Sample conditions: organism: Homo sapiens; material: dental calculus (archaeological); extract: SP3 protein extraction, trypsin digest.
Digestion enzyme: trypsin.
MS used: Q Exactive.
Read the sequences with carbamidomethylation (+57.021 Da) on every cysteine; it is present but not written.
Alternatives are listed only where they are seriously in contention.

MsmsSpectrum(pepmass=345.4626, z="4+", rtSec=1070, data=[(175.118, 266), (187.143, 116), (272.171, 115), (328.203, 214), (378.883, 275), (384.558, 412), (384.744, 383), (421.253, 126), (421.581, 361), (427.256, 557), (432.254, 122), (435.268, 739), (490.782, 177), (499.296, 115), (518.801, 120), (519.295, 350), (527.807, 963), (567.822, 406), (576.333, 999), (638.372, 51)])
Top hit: VKPGQTIQVRPR
Match probability: 0.99
Mods: none
Chemical formula: C60H107N21O16
Monoisotopic mass: 1377.8205 Da
Mass error: +0.6 ppm
Explained intensity: 85%
Bond coverage: 9 of 11
Order not fixed by the main ion series: Q8-R10
Explained peaks: {"y10^2+": 576.333, "y9^2+": 527.807, "y7^2+": 435.268, "y11^3+": 427.256, "y10^3+": 384.558, "y10-NH3^2+": 567.822, "y6^2+": 384.744, "y9-NH3^2+": 519.295, "y1": 175.118, "y5^2+": 328.203, "y8-NH3^2+": 490.782, "y9-H2O^2+": 518.801, "y2": 272.171, "y8^2+": 499.296, "y5-NH3": 638.372}